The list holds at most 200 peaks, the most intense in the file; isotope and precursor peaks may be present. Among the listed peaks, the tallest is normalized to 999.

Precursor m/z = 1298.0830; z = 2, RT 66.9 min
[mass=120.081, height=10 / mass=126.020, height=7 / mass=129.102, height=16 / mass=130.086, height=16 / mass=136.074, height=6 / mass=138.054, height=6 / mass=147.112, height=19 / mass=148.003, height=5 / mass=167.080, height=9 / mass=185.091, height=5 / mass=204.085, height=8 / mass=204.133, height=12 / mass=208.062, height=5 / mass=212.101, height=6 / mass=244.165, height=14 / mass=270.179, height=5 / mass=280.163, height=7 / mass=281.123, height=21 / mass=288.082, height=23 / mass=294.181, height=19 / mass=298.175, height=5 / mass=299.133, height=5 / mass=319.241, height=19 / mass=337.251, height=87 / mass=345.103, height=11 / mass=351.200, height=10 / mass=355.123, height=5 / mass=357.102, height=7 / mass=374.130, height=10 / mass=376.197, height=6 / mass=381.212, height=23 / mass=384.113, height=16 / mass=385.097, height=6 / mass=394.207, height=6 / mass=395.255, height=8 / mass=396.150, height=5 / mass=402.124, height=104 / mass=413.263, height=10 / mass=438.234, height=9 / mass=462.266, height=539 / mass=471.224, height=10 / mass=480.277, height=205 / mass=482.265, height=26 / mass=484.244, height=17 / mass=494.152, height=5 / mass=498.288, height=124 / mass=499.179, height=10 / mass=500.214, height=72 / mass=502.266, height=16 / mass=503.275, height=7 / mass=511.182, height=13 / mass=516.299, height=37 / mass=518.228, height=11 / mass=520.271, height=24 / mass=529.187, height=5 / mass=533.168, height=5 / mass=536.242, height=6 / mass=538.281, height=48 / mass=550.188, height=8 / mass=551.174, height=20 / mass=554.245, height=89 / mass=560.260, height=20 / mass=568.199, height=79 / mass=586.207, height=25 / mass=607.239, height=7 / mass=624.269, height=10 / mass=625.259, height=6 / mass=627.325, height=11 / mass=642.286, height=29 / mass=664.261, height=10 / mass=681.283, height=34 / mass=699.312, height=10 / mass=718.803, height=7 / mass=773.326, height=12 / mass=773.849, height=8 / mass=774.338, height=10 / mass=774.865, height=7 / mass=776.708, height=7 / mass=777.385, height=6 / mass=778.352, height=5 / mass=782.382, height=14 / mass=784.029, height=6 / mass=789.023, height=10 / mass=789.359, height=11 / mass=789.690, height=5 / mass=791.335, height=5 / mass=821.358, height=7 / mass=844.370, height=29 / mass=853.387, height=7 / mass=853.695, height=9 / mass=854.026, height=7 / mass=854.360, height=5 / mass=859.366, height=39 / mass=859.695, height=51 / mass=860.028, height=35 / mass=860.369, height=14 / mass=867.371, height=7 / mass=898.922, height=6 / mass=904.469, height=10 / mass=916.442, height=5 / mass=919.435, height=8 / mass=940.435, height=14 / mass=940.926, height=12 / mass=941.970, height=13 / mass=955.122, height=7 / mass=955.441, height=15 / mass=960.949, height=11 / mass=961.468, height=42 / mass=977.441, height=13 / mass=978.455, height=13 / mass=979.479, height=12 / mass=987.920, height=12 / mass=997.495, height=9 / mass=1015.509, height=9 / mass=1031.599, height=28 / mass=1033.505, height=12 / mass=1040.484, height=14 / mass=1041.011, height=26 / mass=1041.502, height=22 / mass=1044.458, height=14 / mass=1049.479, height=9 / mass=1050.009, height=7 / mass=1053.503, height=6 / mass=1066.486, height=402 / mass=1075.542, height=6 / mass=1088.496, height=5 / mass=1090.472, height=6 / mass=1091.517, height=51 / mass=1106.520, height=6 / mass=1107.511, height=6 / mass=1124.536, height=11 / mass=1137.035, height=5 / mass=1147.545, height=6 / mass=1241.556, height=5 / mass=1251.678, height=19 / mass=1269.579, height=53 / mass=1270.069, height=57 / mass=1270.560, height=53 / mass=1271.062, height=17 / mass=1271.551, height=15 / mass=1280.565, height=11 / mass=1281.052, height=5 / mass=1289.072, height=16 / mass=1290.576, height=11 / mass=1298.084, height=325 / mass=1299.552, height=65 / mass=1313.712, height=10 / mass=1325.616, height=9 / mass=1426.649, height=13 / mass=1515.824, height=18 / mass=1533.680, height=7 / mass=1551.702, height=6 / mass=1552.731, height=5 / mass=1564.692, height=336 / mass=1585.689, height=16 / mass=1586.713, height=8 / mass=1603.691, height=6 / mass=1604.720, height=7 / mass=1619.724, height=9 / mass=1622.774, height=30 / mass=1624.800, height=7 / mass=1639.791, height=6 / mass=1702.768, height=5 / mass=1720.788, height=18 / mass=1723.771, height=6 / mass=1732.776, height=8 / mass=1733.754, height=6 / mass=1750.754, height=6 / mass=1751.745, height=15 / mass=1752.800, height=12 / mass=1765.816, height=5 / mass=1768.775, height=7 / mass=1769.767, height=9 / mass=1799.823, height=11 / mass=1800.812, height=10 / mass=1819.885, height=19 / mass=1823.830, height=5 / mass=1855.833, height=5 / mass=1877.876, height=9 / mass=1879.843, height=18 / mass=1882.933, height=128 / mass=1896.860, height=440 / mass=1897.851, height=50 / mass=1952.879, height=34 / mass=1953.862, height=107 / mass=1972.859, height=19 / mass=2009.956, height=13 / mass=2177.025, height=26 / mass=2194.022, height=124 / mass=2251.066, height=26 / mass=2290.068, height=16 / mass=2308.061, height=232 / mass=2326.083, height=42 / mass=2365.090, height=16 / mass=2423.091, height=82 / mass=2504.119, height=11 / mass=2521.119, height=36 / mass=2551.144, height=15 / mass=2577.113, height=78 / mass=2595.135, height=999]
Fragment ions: [(147.112, "y1"), (294.181, "y2"), (381.212, "y3"), (482.265, "y4"), (642.286, "y5"), (773.326, "y6"), (844.370, "y7"), (1044.458, "y9"), (1426.649, "y12"), (778.352, "y13^2"), (1702.768, "y14"), (1799.823, "y15"), (1896.860, "y16"), (2009.956, "y17"), (2194.022, "y19"), (2308.061, "y20"), (2423.091, "y21"), (288.082, "b2"), (402.124, "b3"), (499.179, "b4"), (586.207, "b5"), (1040.484, "b9"), (1325.616, "b11"), (1551.702, "b13"), (1622.774, "b14"), (1953.862, "b17"), (977.441, "b17^2"), (129.102, "y1-H2O"), (130.086, "y1-NH3"), (624.269, "y5-H2O"), (625.259, "y5-NH3"), (1879.843, "y16-NH3"), (940.435, "y16-NH3^2"), (2177.025, "y19-NH3"), (1088.496, "y19-H2O^2"), (2290.068, "y20-H2O"), (384.113, "b3-H2O"), (385.097, "b3-NH3"), (568.199, "b5-H2O"), (681.283, "b6-H2O"), (1533.680, "b13-H2O"), (1604.720, "b14-H2O"), (1733.754, "b15-H2O"), (374.130, "a3"), (1289.072, "parent-H2O^2"), (1298.084, "parent^2"), (2595.135, "parent"), (280.163, "int(PSL-H2O)"), (281.123, "int(NPS-H2O)"), (298.175, "int(PSL)"), (299.133, "int(NPS)"), (471.224, "int(PPFE)"), (627.325, "int(PPFER)"), (120.081, "F immonium"), (1800.812, "y15+i"), (1897.851, "y16+i")]
Interpretation: [+57.0215]-DDNPSLPPFERPEAEAMC[+57.0215]TSFK (confidence 75%) or D[+57.0215]DNPSLPPFERPEAEAMC[+57.0215]TSFK (confidence 15%)
Measured neutral mass: 2594.151 Da

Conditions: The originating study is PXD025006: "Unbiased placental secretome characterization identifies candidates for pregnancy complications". The analysed material came from Mus musculus. The proteins had been digested by trypsin. For these measurements the instrument was Q Exactive.